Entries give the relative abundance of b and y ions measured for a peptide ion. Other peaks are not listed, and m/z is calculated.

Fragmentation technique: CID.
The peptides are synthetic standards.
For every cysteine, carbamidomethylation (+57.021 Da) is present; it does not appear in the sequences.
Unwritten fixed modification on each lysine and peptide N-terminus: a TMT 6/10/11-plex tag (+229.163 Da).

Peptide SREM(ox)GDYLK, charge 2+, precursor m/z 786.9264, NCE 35
317.202	1	b1
375.194	1	b4(2+)
376.276	12	y1
473.303	5	b2
489.360	3	y2
599.292	1	b8(2+)
602.346	5	b3
652.423	100	y3
749.381	5	b4
767.450	2	y4
824.472	5	y5
921.430	53	b6
971.507	3	y6
1084.493	2	b7
1100.550	3	y7
1197.577	6	b8

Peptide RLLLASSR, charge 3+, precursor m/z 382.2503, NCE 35
131.579	6	y2(2+)
175.119	23	y1
193.639	22	b1(2+)
210.614	3	y4(2+)
250.181	9	b2(2+)
262.151	7	y2
267.156	5	y5(2+)
306.723	62	b3(2+)
323.698	4	y6(2+)
349.183	65	y3
363.265	66	b4(2+)
386.271	3	b1
398.784	14	b5(2+)
420.220	100	y4
442.300	43	b6(2+)
485.816	42	b7(2+)
499.355	3	b2
533.304	39	y5
612.439	4	b3
646.388	9	y6
725.523	2	b4
759.472	6	y7
796.561	2	b5

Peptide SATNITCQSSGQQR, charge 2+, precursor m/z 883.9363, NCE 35
303.178	2	y2
317.202	24	b1
388.239	23	b2
431.236	2	y3
488.258	12	y4
489.287	27	b3
575.290	28	y5
603.330	75	b4
639.796	1	y11(2+)
662.322	28	y6
716.414	74	b5
790.380	24	y7
817.462	46	b6
950.411	42	y8
977.492	20	b7
1051.458	100	y9
1105.551	34	b8
1164.543	38	y10
1192.583	16	b9
1278.586	40	y11
1279.615	24	b10
1336.636	7	b11
1379.633	31	y12
1450.670	25	y13
1464.695	11	b12
1592.754	15	b13

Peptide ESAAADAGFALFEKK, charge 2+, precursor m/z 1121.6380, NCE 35
359.213	8	b1
376.276	7	y1
446.245	12	b2
517.282	18	b3
588.319	23	b4
659.356	15	b5
670.921	1	y7(2+)
699.431	4	y8(2+)
733.534	31	y2
734.950	35	y9(2+)
774.383	100	b6
792.464	4	y10(2+)
827.982	3	y11(2+)
845.420	19	b7
862.576	16	y3
863.501	11	y12(2+)
899.019	3	y13(2+)
902.442	14	b8
934.004	8	b14(2+)
942.535	21	y14(2+)
1009.645	29	y4
1049.510	22	b9
1122.729	3	y5
1193.766	23	y6
1233.631	14	b11
1340.834	8	y7
1380.700	7	b12
1397.856	24	y8
1468.893	73	y9
1509.742	11	b13
1583.920	14	y10
1654.957	10	y11
1725.994	7	y12
1797.031	3	y13
1867.000	5	b14
1884.063	6	y14

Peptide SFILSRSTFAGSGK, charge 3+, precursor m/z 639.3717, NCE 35
260.668	3	y3(2+)
317.202	8	b1
376.276	16	y1
398.232	1	y6(2+)
433.297	23	y2
464.271	15	b2
467.290	32	b6(2+)
492.272	2	y8(2+)
510.806	9	b7(2+)
520.329	28	y3
561.329	8	b8(2+)
570.322	7	y9(2+)
577.355	100	b3
613.838	15	y10(2+)
648.388	40	y5
670.382	46	y11(2+)
690.439	31	b4
698.893	15	b11(2+)
726.922	34	y12(2+)
742.409	15	b12(2+)
770.920	9	b13(2+)
777.471	12	b5
795.456	21	y6
800.456	63	y13(2+)
896.504	11	y7
933.572	2	b6
983.536	15	y8
1121.652	6	b8
1268.720	2	b9
1339.757	2	b10

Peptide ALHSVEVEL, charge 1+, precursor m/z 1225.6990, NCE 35
414.291	8	b2
551.350	20	b3
638.382	22	b4
737.451	27	b5
812.415	10	y7
866.493	89	b6
925.499	6	y8
965.562	94	b7
1094.604	100	b8